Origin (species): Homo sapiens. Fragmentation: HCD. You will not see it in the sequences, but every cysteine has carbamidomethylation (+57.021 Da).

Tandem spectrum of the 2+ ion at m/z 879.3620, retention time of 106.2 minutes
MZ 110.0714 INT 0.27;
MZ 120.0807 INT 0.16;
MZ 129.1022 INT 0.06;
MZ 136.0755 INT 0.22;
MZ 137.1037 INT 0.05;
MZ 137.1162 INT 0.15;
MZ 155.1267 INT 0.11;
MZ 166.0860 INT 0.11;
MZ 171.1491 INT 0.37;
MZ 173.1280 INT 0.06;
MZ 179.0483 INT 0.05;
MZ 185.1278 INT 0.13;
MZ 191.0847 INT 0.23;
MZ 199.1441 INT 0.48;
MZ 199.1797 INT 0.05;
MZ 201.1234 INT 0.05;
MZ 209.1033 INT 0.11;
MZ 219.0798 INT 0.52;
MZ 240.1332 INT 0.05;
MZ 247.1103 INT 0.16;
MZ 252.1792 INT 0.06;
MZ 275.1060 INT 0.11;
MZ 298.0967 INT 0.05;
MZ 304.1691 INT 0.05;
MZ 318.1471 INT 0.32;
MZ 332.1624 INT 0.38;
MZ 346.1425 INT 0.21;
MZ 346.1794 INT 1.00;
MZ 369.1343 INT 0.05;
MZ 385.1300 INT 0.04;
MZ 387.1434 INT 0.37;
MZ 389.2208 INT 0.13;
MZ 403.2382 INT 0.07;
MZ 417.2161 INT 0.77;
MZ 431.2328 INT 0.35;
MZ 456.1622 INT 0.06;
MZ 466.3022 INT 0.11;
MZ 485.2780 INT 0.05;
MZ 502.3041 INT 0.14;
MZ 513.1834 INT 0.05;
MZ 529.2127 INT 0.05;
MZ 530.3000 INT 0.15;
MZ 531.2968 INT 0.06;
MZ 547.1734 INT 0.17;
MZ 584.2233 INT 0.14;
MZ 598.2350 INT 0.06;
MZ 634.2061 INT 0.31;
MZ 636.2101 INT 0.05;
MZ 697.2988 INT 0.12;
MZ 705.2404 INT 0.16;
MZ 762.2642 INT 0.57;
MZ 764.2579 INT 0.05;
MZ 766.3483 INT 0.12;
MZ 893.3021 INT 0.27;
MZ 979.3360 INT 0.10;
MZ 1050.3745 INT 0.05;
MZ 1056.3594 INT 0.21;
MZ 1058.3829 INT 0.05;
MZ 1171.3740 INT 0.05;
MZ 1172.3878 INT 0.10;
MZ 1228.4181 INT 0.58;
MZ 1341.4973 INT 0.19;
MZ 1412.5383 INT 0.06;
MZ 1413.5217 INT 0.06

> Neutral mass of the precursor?
1756.709 Da; that is (m/z − 1.00728) times 2.

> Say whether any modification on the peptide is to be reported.
The answer is yes: oxidation on M3.

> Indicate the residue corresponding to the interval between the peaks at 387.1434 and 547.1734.
Observed 160.0300, residue mass 160.0306, matched to cysteine (C) with carbamidomethylation.

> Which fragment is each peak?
{"110.0714": "imm. H", "136.0755": "imm. Y", "171.1491": "a2", "179.0483": "y1", "185.1278": "internal AL", "191.0847": "internal M[+15.9949]A-CO", "199.1441": "b2", "209.1033": "internal HA", "219.0798": "internal M[+15.9949]A", "247.1103": "internal VM[+15.9949]", "298.0967": "internal CH", "318.1471": "internal VM[+15.9949]A", "332.1624": "internal M[+15.9949]AL", "346.1794": "b3", "369.1343": "y3-H2O", "385.1300": "internal SCH", "387.1434": "y3", "389.2208": "a4", "417.2161": "b4", "431.2328": "internal VM[+15.9949]AL", "456.1622": "internal ASCH", "466.3022": "b5-CH4SO", "502.3041": "a5", "530.3000": "b5", "547.1734": "y4", "634.2061": "y5", "705.2404": "y6", "762.2642": "y7", "893.3021": "y8", "1056.3594": "y9", "1228.4181": "y11", "1341.4973": "y12", "1412.5383": "y13"}

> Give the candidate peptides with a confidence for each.
VVM[+15.9949]ALGDYMGASCHAC
Confidence in the match: 99%

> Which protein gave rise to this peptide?
Eukaryotic initiation factor 4A-I (EIF4A1, P60842), residues 119 to 134.